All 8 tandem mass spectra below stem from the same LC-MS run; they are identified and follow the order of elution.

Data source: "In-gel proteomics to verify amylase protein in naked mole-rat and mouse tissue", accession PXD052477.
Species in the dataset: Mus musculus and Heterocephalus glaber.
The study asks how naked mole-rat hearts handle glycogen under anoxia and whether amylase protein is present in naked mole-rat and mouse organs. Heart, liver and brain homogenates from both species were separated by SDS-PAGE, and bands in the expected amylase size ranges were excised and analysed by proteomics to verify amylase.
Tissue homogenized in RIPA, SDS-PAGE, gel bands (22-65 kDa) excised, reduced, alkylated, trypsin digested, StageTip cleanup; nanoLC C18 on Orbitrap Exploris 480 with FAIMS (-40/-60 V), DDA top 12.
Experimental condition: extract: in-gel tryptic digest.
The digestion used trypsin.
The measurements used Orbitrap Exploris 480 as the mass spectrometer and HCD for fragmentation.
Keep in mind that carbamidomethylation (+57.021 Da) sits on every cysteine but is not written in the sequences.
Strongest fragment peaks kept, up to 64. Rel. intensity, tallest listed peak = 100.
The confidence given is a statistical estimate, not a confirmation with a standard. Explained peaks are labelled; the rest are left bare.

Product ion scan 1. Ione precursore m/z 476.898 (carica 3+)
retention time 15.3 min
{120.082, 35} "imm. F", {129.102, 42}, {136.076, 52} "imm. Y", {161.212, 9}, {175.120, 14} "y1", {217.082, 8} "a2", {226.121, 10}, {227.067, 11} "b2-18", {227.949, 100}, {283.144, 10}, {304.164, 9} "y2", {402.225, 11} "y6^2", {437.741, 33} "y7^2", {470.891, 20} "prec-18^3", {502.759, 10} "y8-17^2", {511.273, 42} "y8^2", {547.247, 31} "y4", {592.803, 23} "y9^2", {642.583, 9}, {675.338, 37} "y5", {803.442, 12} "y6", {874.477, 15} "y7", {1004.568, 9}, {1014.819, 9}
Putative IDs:
1) EDYFAKKNEER [very high]

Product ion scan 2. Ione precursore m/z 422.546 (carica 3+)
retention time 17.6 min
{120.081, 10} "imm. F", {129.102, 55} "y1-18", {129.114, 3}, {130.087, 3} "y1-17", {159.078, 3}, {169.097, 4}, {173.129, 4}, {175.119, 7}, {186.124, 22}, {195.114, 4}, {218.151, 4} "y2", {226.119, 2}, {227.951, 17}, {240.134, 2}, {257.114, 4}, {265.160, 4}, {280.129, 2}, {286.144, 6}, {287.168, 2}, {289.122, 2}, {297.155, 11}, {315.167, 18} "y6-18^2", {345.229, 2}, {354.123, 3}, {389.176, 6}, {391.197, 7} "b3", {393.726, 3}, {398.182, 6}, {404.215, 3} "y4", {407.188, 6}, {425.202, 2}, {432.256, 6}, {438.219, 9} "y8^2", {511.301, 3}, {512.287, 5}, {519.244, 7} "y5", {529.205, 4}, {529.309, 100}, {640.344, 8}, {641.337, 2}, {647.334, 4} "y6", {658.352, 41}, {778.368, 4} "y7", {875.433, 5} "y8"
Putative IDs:
1) FKDPMKDGEAK [very high]

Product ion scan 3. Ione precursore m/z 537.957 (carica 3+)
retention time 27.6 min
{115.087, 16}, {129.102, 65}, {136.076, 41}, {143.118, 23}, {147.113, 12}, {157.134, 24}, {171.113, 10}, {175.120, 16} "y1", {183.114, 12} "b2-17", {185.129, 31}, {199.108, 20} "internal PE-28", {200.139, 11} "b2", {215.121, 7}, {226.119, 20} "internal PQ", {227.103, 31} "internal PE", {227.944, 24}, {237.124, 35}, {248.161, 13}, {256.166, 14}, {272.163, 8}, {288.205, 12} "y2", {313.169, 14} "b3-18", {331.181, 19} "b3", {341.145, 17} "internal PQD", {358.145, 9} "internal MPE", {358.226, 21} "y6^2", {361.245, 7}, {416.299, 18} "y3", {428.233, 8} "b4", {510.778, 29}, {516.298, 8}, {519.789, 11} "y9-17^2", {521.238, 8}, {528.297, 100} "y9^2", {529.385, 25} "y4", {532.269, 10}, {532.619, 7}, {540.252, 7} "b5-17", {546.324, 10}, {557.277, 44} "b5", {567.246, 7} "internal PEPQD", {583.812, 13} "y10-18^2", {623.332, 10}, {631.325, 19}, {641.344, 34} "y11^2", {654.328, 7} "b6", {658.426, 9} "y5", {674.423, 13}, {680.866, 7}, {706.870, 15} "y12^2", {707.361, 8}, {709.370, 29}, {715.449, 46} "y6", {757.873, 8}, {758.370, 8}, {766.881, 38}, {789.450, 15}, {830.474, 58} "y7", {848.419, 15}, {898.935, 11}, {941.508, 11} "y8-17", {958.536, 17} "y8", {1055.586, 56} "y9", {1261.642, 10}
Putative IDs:
1) KAMPEPQDGELKIR [very high]

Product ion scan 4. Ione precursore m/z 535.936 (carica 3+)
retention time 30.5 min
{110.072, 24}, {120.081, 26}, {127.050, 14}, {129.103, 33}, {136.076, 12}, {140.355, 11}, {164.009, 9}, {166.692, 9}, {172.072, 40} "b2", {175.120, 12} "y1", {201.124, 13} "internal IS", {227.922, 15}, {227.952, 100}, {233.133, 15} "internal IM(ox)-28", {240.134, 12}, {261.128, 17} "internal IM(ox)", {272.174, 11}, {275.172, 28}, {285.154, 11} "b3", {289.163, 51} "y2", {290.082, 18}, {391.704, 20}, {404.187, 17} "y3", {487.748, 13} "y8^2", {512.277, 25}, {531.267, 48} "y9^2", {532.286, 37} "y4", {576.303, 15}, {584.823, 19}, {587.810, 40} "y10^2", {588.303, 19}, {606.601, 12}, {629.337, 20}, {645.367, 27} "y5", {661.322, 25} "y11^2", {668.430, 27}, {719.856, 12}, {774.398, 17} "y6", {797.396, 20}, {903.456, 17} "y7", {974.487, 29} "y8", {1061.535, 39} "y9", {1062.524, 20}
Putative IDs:
1) GNIM(ox)ISAEEIKDNR [very high]

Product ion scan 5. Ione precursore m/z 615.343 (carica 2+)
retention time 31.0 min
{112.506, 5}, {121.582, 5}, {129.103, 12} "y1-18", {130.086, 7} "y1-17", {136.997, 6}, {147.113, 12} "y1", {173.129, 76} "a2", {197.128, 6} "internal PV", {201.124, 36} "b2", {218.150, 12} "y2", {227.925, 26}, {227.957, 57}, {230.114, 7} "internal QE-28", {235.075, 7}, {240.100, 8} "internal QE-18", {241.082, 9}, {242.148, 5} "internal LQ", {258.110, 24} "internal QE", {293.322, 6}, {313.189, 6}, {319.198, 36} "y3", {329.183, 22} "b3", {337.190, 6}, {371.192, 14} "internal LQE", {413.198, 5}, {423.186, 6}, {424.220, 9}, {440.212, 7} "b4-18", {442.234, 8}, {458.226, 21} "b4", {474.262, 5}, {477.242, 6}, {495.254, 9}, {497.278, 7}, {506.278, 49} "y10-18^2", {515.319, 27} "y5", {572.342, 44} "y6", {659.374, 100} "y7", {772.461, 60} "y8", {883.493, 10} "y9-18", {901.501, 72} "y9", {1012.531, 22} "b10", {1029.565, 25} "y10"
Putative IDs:
1) SLQEISGPVTAK [very high]

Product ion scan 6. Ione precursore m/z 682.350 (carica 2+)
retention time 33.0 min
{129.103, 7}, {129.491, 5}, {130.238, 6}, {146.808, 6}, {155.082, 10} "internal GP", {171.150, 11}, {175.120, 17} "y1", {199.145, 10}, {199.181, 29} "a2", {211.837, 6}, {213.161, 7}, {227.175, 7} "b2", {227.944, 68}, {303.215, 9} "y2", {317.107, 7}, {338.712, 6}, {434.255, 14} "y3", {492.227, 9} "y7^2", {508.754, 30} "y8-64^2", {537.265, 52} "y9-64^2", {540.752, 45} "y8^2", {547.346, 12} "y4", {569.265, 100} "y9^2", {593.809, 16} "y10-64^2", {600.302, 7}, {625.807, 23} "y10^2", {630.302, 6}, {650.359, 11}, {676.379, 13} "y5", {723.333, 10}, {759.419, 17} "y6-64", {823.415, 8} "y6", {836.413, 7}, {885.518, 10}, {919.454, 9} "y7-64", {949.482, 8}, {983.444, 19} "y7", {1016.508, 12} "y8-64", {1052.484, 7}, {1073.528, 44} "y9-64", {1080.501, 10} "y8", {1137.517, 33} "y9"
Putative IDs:
1) LLGPCM(ox)EIMKR [very high]

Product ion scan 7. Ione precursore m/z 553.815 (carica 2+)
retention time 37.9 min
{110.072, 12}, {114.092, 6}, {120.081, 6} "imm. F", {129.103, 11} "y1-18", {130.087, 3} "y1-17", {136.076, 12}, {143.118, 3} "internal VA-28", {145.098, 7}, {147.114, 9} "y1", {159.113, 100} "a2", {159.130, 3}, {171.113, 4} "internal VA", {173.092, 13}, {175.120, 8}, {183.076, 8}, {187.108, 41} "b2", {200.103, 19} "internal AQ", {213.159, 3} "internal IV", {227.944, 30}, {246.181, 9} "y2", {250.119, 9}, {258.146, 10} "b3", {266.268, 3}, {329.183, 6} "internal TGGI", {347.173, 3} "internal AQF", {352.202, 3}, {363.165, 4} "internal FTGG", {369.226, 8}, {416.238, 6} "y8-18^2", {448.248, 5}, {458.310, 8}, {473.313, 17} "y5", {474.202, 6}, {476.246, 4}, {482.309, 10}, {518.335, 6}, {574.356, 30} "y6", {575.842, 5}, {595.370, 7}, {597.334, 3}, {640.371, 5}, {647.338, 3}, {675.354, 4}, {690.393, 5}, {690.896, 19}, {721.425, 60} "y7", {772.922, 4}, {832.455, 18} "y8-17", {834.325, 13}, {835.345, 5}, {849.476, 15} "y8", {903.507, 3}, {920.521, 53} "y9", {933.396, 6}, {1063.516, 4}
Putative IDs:
1) SVAQFTGGIVK [very high]

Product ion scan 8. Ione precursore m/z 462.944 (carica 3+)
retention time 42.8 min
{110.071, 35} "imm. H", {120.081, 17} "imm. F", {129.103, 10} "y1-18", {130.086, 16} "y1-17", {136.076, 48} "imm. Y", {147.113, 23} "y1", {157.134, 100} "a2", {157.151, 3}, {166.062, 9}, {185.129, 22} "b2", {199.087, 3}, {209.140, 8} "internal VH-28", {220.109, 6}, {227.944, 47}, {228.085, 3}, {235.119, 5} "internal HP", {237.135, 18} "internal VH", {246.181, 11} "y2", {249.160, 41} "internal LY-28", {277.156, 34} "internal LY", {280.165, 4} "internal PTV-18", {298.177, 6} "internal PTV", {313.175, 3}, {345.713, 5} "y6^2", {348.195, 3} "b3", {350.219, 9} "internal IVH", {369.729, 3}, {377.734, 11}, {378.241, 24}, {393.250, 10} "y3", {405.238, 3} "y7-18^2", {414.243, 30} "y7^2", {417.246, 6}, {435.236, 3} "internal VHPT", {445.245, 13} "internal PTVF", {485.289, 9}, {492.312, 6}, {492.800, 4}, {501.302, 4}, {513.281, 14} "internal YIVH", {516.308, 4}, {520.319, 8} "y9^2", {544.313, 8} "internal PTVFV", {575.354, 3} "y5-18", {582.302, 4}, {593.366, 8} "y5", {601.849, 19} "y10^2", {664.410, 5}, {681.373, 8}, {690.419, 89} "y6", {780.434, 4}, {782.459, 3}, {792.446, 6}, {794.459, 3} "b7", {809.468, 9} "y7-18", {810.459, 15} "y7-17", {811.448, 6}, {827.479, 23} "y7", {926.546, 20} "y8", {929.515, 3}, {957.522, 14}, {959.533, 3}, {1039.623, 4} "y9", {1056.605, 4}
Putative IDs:
1) ALYIVHPTVFVK [very high]